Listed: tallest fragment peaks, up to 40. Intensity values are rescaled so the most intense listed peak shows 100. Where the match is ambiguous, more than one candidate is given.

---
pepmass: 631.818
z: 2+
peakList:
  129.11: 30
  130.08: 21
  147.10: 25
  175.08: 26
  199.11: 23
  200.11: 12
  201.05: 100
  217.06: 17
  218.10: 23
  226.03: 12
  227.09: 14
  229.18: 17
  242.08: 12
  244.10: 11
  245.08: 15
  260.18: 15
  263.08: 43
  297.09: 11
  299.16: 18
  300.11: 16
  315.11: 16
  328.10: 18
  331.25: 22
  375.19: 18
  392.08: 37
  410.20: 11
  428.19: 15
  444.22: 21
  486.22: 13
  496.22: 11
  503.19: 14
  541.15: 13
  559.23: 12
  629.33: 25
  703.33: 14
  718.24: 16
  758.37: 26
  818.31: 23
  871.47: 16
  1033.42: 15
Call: M(+15.99)DELEGQLLAK
Confidence: secure, 99%
Formula: C53H91N13O20S; Calculated mass: 1261.6224 Da; Protein match: Neuronal pentraxin receptor (Nptxr, O35764); Residues: 229-239; Measured neutral mass: 1261.621 Da; Order not fixed by the main ion series: M1-D2, G6-Q7
Fragment assignments:
201.05 → y(2)-NH3
263.08 → b(2)
392.08 → b(3)
129.11 → y(1)-H2O
758.37 → y(7)
629.33 → y(6)
147.10 → y(1)
218.10 → y(2)
331.25 → y(3)
444.22 → y(4)
315.11 → y(6)++
871.47 → y(8)
245.08 → b(2)-H2O

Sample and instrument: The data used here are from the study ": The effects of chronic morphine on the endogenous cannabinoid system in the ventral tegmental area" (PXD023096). Taxonomy: Rattus norvegicus. Ventral tegmental area tissue was lysed in RIPA buffer; 100 µg protein was run on SDS-PAGE, each lane cut into 7 slices, in-gel trypsin digested and C18 desalted. NanoLC-ESI-MS/MS in positive mode on an Orbitrap Fusion Lumos; label-free quantification in Progenesis QI. Recorded for this sample: strain: Sprague Dawley; material: ventral tegmental area tissue; extract: RIPA lysate, SDS-PAGE in-gel trypsin digest. Spectra were acquired on Orbitrap Fusion Lumos. The fragment scans are low resolution (about ±0.5 m/z).